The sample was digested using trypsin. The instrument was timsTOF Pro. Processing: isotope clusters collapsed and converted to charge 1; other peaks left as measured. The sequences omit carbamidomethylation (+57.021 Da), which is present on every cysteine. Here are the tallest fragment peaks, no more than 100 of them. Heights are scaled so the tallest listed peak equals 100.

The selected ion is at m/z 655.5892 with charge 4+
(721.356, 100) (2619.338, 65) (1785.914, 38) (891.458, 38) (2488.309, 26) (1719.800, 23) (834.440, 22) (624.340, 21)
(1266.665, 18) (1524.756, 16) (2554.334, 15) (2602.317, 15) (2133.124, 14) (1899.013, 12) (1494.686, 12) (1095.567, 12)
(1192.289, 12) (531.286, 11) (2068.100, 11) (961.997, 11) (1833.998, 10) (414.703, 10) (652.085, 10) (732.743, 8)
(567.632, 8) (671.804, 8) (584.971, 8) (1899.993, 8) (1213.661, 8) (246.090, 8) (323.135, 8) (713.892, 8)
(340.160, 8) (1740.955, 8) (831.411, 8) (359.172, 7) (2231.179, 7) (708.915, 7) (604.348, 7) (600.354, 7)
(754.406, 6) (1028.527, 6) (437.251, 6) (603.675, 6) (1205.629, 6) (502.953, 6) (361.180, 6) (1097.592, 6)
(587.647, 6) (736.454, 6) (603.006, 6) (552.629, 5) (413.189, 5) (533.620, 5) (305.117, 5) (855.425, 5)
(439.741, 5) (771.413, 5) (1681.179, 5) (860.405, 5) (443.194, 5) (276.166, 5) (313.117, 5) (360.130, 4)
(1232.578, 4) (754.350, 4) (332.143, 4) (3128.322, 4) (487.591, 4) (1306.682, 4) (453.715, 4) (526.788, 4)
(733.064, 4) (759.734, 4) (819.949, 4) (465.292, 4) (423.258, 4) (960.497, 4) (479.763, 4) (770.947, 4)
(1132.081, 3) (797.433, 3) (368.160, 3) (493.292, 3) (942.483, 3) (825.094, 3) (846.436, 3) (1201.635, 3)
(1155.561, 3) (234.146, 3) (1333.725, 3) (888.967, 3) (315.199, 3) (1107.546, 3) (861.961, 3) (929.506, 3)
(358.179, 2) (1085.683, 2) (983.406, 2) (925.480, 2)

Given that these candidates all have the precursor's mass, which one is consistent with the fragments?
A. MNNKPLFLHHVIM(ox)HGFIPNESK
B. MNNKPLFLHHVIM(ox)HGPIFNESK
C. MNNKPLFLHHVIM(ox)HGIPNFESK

Choose C, MNNKPLFLHHVIM(ox)HGIPNFESK.

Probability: 99%
Peak assignments: y6 = 721.356, precursor = 2619.338, b15 = 1785.914, y8 = 891.458, y21 = 2488.309, y7 = 834.440, y13 = 1524.756, b16 = 1899.013, b9 = 1095.567, b13+++ = 531.286, b7-NH3++ = 414.703, b2 = 246.090, b12-H2O++ = 713.892, y14++ = 831.411, internal PNF = 359.172, y9 = 1028.527, y6++ = 361.180, b3 = 360.130, a3 = 332.143, b8++ = 479.763, b21+++ = 825.094, y2 = 234.146